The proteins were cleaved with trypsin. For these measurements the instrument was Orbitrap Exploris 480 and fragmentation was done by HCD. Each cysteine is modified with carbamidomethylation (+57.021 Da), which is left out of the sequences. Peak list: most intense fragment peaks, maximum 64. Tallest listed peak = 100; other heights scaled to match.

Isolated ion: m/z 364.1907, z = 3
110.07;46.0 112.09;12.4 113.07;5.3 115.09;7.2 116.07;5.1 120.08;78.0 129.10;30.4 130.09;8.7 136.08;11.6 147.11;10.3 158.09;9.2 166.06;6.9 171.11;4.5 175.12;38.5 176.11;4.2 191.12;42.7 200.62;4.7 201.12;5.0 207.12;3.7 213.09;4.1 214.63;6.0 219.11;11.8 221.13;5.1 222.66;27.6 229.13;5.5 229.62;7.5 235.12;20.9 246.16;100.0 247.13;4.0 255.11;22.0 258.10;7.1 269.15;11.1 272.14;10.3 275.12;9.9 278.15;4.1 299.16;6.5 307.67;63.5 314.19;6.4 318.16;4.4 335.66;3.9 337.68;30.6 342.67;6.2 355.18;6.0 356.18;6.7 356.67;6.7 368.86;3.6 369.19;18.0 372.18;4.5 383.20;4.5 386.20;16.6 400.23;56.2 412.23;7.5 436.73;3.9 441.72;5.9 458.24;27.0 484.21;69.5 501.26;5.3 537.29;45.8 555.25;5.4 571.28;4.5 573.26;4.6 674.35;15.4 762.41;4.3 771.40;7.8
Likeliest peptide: AFTPHHPQR (0.99)
Mods: none
Calculated monoisotopic mass: 1089.5468 Da
Precursor error: +3.2 ppm
Cleavages seen: 6 of 8
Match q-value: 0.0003
Measured neutral mass: 1089.550 Da
Order not fixed by the main ion series: A1-F2, P7-Q8
Fragment ions:
110.07;46.0(immonium H) 112.09;12.4(immonium R-NH3) 113.07;5.3(unassigned) 115.09;7.2(unassigned) 116.07;5.1(unassigned) 120.08;78.0(immonium F) 129.10;30.4(unassigned) 130.09;8.7(unassigned) 136.08;11.6(unassigned) 147.11;10.3(unassigned) 158.09;9.2(y1-NH3+) 166.06;6.9(unassigned) 171.11;4.5(unassigned) 175.12;38.5(y1+) 176.11;4.2(unassigned) 191.12;42.7(a2+) 200.62;4.7(y3++) 201.12;5.0(unassigned) 207.12;3.7(PH-CO internal) 213.09;4.1(unassigned) 214.63;6.0(unassigned) 219.11;11.8(b2+) 221.13;5.1(unassigned) 222.66;27.6(unassigned) 229.13;5.5(unassigned) 229.62;7.5(unassigned) 235.12;20.9(PH internal) 246.16;100.0(unassigned) 247.13;4.0(HH-CO internal) 255.11;22.0(unassigned) 258.10;7.1(unassigned) 269.15;11.1(y4++) 272.14;10.3(unassigned) 275.12;9.9(HH internal) 278.15;4.1(unassigned) 299.16;6.5(unassigned) 307.67;63.5(unassigned) 314.19;6.4(unassigned) 318.16;4.4(unassigned) 335.66;3.9(unassigned) 337.68;30.6(y5++) 342.67;6.2(unassigned) 355.18;6.0(unassigned) 356.18;6.7(unassigned) 356.67;6.7(unassigned) 368.86;3.6(unassigned) 369.19;18.0(unassigned) 372.18;4.5(PHH internal) 383.20;4.5(y3-NH3+) 386.20;16.6(y6++) 400.23;56.2(y3+) 412.23;7.5(unassigned) 436.73;3.9(y7++) 441.72;5.9(unassigned) 458.24;27.0(unassigned) 484.21;69.5(unassigned) 501.26;5.3(y8-H2O++) 537.29;45.8(y4+) 555.25;5.4(unassigned) 571.28;4.5(unassigned) 573.26;4.6(unassigned) 674.35;15.4(y5+) 762.41;4.3(unassigned) 771.40;7.8(y6+)